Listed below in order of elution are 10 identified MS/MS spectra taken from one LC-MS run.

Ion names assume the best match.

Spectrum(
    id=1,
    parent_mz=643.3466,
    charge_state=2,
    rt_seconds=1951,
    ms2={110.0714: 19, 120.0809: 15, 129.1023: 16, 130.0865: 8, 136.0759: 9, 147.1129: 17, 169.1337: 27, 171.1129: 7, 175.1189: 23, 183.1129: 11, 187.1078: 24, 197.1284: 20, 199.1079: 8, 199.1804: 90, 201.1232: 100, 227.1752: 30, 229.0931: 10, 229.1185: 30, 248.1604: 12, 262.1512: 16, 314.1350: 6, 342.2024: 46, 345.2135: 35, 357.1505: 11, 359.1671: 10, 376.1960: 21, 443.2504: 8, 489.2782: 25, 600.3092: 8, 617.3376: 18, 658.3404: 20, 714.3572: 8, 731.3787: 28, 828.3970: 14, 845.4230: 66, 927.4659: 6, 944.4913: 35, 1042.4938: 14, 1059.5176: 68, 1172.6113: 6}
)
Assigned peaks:
175.1189 y1 +R
262.1512 y2 +S
376.1960 y3 +N
489.2782 y4 +L
617.3376 y5 +Q
731.3787 y6 +N
845.4230 y7 +N
944.4913 y8 +V
1059.5176 y9 +D
1172.6113 y10 +L
227.1752 b2 +LL
342.2024 b3 +D
359.1671 y3-NH3
600.3092 y5-NH3
714.3572 y6-NH3
828.3970 y7-NH3
927.4659 y8-NH3
1042.4938 y9-NH3
199.1804 a2
201.1232 int(LD-CO)
229.0931 int(NN)
229.1185 int(LD)
357.1505 int(NNQ)
Top candidate: LLDVNNQLNSR
Posterior probability: 99%
Alternatives: none found
Mods: none | Formula: C53H92N18O19 | Measured neutral mass: 1284.679 Da

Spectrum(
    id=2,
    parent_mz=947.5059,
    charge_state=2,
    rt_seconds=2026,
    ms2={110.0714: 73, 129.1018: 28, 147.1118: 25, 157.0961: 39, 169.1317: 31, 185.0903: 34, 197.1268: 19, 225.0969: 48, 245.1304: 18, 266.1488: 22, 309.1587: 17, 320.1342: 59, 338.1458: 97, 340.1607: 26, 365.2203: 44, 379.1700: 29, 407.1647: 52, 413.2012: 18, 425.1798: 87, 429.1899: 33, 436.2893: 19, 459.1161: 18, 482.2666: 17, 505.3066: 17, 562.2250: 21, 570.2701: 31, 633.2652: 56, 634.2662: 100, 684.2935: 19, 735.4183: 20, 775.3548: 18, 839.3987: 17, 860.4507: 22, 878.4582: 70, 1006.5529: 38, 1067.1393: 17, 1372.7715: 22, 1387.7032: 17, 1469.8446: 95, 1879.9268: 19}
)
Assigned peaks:
147.1118 y1 +K
505.3066 y5
878.4582 y8 +PFE
1006.5529 y9 +K
1372.7715 y13
1469.8446 y14 +P
735.4183 y14++
338.1458 b3 +EAH
425.1798 b4 +S
129.1018 y1-H2O
860.4507 y8-H2O
320.1342 b3-H2O
407.1647 b4-H2O
157.0961 int(SP-CO)
185.0903 int(SP)
225.0969 int(HS)
379.1700 int(HSPG)
110.0714 imm H
Top candidate: EAHSPGPLVKPFETASVK
Posterior probability: 90%
Alternatives: none found
Mods: none | Formula: C86H136N22O26 | Measured neutral mass: 1892.997 Da

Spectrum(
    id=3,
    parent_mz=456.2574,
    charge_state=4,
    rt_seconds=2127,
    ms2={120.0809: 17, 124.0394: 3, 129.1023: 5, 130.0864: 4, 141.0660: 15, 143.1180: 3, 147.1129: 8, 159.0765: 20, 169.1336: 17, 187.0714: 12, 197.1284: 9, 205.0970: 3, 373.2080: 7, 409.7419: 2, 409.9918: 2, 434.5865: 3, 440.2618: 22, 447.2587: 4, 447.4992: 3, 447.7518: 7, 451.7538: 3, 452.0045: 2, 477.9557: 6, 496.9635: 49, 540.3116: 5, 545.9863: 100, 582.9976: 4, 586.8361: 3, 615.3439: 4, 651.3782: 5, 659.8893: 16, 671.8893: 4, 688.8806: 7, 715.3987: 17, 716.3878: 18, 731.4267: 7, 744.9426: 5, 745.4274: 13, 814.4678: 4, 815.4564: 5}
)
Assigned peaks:
147.1129 y1 +K
659.8893 y13++
440.2618 y13+++
477.9557 y14+++ +L
744.9426 y15++ +G
496.9635 y15+++
545.9863 y16+++ +F
409.7419 y16++++
187.0714 b2 +GE
129.1023 y1-H2O
130.0864 y1-NH3
651.3782 y13-NH3++
159.0765 a2
451.7538 precursor-H2O++++
452.0045 precursor-NH3++++
205.0970 int(FG)
120.0809 imm F
409.9918 y16++++ isotope
Top candidate: GEFGLPGRPGRPGLNGLK
Posterior probability: 90%
Alternatives: none found
Mods: none | Formula: C81H132N26O22 | Measured neutral mass: 1821.000 Da

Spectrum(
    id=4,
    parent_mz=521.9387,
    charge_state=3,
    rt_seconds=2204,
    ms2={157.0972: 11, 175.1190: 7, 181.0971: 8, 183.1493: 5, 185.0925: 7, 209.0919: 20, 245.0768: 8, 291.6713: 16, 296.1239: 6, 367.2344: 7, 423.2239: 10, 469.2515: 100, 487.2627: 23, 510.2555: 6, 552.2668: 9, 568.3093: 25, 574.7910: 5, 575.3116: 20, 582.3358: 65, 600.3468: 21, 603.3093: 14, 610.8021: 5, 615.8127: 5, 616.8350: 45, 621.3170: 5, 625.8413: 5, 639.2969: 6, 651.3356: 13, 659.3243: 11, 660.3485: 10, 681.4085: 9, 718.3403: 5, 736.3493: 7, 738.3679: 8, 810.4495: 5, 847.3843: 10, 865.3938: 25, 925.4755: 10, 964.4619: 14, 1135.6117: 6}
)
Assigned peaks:
175.1190 y1 +R
487.2627 y4 +NTP
600.3468 y5 +I
625.8413 y11++
736.3493 b7
865.3938 b8 +E
964.4619 b9 +V
469.2515 y4-H2O
582.3358 y5-H2O
291.6713 y5-H2O++
681.4085 y6-H2O
810.4495 y7-H2O
925.4755 y8-H2O
1135.6117 y10-H2O
568.3093 y10-H2O++
616.8350 y11-H2O++
660.3485 y12-H2O++
209.0919 b2-H2O
296.1239 b3-H2O
603.3093 b6-H2O
718.3403 b7-H2O
847.3843 b8-H2O
157.0972 int(PS-CO)
185.0925 int(PS)
245.0768 int(DE)
423.2239 int(PPID)
552.2668 int(PPIDE)
651.3356 int(PPIDEV)
Top candidate: EPSPPIDEVINTPR
Posterior probability: 99%
Alternatives: none found
Mods: none | Formula: C68H110N18O24 | Measured neutral mass: 1562.794 Da

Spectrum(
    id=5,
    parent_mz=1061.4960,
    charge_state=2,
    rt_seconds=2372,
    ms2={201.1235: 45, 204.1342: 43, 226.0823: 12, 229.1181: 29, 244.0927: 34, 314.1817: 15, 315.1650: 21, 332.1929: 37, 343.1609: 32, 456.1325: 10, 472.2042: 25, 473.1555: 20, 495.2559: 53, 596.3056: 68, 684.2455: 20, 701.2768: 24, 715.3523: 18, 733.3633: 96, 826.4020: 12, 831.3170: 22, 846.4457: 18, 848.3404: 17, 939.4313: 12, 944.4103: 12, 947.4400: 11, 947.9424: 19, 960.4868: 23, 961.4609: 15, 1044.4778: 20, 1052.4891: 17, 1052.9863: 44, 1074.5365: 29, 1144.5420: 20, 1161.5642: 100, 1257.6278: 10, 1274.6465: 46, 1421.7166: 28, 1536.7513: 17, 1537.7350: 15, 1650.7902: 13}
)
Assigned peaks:
204.1342 y2 +GK
332.1929 y3 +Q
495.2559 y4 +Y
596.3056 y5 +T
733.3633 y6 +H
846.4457 y7 +I
960.4868 y8 +N
1074.5365 y9 +N
1161.5642 y10 +S
1274.6465 y11 +L
1421.7166 y12 +F
1536.7513 y13 +D
1650.7902 y14 +N
947.4400 y16++ +NE
229.1181 b2 +DL
343.1609 b3 +N
472.2042 b4 +E
701.2768 b6 +ND
848.3404 b7 +F
314.1817 y3-H2O
715.3523 y6-H2O
1144.5420 y10-NH3
1257.6278 y11-NH3
684.2455 b6-NH3
831.3170 b7-NH3
201.1235 a2
315.1650 a3
1052.4891 precursor-H2O++
1052.9863 precursor-NH3++
226.0823 int(NE-H2O)
244.0927 int(NE)
947.9424 y16++ isotope
Top candidate: DLNENDFLSNNIHTYQGK
Posterior probability: 99%
Alternatives: none found
Mods: none | Formula: C91H136N26O33 | Measured neutral mass: 2120.977 Da

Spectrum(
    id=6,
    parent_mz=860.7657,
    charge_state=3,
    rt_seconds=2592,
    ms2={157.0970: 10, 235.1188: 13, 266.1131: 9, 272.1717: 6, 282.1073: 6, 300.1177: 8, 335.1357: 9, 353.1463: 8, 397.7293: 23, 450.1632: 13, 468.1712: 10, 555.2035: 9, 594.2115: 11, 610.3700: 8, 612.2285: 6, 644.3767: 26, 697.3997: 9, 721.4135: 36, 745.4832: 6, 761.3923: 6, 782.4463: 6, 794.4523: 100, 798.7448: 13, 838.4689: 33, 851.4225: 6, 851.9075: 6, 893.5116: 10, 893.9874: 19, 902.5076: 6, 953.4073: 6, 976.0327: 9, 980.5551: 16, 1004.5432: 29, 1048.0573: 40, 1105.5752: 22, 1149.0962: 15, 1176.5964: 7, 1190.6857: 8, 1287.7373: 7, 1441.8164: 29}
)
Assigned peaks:
272.1717 y2 +PR
610.3700 y6
697.3997 y7 +S
794.4523 y8 +P
397.7293 y8++
893.5116 y9 +V
980.5551 y10 +S
1190.6857 y12 +PL
1287.7373 y13 +P
644.3767 y13++
1441.8164 y15 +PG
721.4135 y15++
838.4689 y17++ +PH
902.5076 y18++ +Q
976.0327 y19++ +F
1004.5432 y20++ +G
1048.0573 y21++ +S
1105.5752 y22++ +D
1149.0962 y23++ +S
798.7448 y24+++ +P
893.9874 y18-NH3++
266.1131 b3-H2O
353.1463 b4-H2O
468.1712 b5-H2O
555.2035 b6-H2O
612.2285 b7-H2O
235.1188 int(PH)
282.1073 int(PSD-H2O)
300.1177 int(PSD)
Top candidate: EGPSDSGFQPHPGPPLSVPSGPLAPR
Posterior probability: 99%
Alternatives: none found
Mods: none | Formula: C115H174N32O36 | Measured neutral mass: 2579.275 Da

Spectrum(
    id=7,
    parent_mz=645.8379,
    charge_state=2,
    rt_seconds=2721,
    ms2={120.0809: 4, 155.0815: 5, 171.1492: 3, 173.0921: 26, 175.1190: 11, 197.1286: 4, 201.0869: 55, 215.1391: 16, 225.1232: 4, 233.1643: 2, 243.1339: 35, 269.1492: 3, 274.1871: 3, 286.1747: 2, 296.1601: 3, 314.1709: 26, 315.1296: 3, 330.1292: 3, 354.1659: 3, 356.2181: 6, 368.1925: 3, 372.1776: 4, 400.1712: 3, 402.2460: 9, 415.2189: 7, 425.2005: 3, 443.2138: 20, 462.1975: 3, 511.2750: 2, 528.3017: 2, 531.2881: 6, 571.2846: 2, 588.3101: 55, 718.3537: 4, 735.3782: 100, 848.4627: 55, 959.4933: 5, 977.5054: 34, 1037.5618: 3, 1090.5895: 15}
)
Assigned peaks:
175.1190 y1 +R
274.1871 y2 +V
402.2460 y3 +Q
531.2881 y4 +E
588.3101 y5 +G
735.3782 y6 +F
368.1925 y6++
848.4627 y7 +I
977.5054 y8 +E
1090.5895 y9 +L
201.0869 b2 +AE
314.1709 b3 +L
443.2138 b4 +E
571.2846 y5-NH3
718.3537 y6-NH3
959.4933 y8-H2O
296.1601 b3-H2O
425.2005 b4-H2O
173.0921 a2
286.1747 a3
415.2189 a4
215.1391 int(EL-CO)
225.1232 int(EL-H2O)
243.1339 int(EL)
315.1296 int(GEQ)
354.1659 int(ELE-H2O)
356.2181 int(LEI)
372.1776 int(ELE)
462.1975 int(FGEQ)
120.0809 imm F
Top candidate: AELEIFGEQVR
Posterior probability: 99%
Alternatives: none found
Mods: none | Formula: C57H91N15O19 | Measured neutral mass: 1289.661 Da

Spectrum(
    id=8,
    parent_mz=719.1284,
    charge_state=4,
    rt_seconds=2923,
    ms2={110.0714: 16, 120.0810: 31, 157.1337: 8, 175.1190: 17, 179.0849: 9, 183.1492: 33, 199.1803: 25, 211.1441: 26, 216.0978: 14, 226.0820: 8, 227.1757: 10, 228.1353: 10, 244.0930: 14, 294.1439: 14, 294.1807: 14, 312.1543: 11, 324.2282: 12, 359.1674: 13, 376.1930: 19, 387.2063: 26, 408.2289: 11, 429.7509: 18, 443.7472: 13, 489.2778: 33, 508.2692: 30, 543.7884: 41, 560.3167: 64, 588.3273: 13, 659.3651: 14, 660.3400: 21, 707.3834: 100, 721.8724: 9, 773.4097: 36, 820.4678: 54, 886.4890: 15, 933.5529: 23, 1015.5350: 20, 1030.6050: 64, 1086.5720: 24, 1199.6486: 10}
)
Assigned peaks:
175.1190 y1 +R
376.1930 y3 +NS
489.2778 y4 +I
560.3167 y5 +A
707.3834 y6 +F
820.4678 y7 +L
933.5529 y8 +L
1030.6050 y9 +P
227.1757 b2 +LL
588.3273 b5 +SHH
659.3651 b6 +A
773.4097 b7 +N
387.2063 b7++
886.4890 b8 +I
443.7472 b8++
1015.5350 b9 +E
508.2692 b9++
1086.5720 b10 +A
543.7884 b10++
1199.6486 b11 +L
721.8724 b13++ +NE
359.1674 y3-NH3
199.1803 a2
183.1492 int(PL-CO)
211.1441 int(PL)
216.0978 int(NT)
226.0820 int(NE-H2O)
228.1353 int(NI)
244.0930 int(NE)
324.2282 int(PLL)
110.0714 imm H
120.0810 imm F
Top candidate: LLSHHANIEALNEEGNTPLLFAINSR
Posterior probability: 99%
Alternatives: none found
Mods: none | Formula: C126H201N37O40 | Measured neutral mass: 2872.484 Da

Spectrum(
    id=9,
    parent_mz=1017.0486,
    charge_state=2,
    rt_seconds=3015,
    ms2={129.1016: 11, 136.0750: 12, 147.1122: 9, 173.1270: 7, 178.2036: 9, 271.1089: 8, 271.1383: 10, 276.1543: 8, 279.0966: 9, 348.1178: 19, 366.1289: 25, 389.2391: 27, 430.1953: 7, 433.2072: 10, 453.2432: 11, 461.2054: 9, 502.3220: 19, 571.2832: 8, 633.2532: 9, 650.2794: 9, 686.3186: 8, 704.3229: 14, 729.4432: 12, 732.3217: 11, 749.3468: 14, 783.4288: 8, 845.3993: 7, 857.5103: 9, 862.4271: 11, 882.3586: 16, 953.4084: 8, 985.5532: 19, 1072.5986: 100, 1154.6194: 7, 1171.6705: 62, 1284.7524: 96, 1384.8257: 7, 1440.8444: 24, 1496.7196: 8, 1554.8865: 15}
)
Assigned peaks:
147.1122 y1 +K
276.1543 y2 +E
389.2391 y3 +L
502.3220 y4 +L
729.4432 y6 +NL
857.5103 y7 +Q
985.5532 y8 +Q
1072.5986 y9 +S
1171.6705 y10 +V
1284.7524 y11 +L
1440.8444 y13 +GV
1554.8865 y14 +N
279.0966 b2 +YD
366.1289 b3 +S
650.2794 b6 +LNG
749.3468 b7 +V
862.4271 b8 +L
129.1016 y1-H2O
348.1178 b3-H2O
461.2054 b4-H2O
633.2532 b6-NH3
732.3217 b7-NH3
845.3993 b8-NH3
271.1383 int(NGV)
430.1953 int(DSLN)
136.0750 imm Y
Top candidate: YDSLNGVLVSQQNLLLEK
Posterior probability: 99%
Alternatives: none found
Mods: none | Formula: C90H149N23O30 | Measured neutral mass: 2032.083 Da

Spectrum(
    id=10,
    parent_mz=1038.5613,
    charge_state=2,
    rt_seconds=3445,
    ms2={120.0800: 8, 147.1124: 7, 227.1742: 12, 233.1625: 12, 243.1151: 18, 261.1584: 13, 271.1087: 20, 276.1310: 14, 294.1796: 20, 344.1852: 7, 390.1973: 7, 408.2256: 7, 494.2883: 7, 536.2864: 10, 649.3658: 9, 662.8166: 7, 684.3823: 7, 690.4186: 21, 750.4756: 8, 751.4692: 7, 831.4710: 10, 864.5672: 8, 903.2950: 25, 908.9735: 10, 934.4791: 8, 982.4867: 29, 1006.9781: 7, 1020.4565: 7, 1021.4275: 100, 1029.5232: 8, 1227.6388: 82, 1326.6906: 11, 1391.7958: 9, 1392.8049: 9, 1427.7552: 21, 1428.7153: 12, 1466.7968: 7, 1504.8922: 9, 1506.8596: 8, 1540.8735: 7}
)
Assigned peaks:
147.1124 y1 +K
294.1796 y2 +F
494.2883 y4 +SI
690.4186 y6 +PV
1227.6388 y11
1326.6906 y12 +V
1427.7552 y13 +T
261.1584 b2 +FI
408.2256 b3 +F
536.2864 b4 +Q
649.3658 b5 +L
831.4710 b7-H2O
233.1625 a2
120.0800 imm F
Top candidate: FIFQLTVPSHTDPVSIFK
Posterior probability: 99%
Alternatives: none found
Mods: none | Formula: C100H150N22O26 | Measured neutral mass: 2075.108 Da

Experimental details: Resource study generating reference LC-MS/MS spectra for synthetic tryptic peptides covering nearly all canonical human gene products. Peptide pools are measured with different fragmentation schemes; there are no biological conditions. Sample details: run type: standard. MS/MS fragmentation: HCD. No biological sample was used; the peptides were synthesised.